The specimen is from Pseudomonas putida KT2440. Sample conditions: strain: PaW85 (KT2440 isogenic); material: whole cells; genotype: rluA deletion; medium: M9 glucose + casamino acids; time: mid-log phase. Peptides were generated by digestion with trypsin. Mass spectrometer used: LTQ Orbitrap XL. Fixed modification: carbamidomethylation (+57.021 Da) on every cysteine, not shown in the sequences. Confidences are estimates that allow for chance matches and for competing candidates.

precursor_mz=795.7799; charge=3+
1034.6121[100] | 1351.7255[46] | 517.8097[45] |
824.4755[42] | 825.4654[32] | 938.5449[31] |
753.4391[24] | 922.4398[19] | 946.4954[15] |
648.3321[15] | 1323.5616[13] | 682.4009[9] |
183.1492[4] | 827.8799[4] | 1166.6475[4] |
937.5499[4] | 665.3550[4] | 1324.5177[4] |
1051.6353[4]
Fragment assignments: 682.40 = y6, 753.44 = y7, 824.48 = y8, 1034.61 = y10, 517.81 = y10++, 825.47 = b8, 938.54 = b9, 1051.64 = b10, 1166.65 = b11, 1351.73 = b13
Best candidate: LRLGEQGALLDGQPLAASGHLIR (90%)
Modifications: none | Elemental formula: C104H177N33O31 | Calculated mass: 2384.3288 Da | Bonds covered: 8 of 22 | Protein match: Phosphoribosylglycinamide formyltransferase (purN, Q88MB0) | Location: 194-216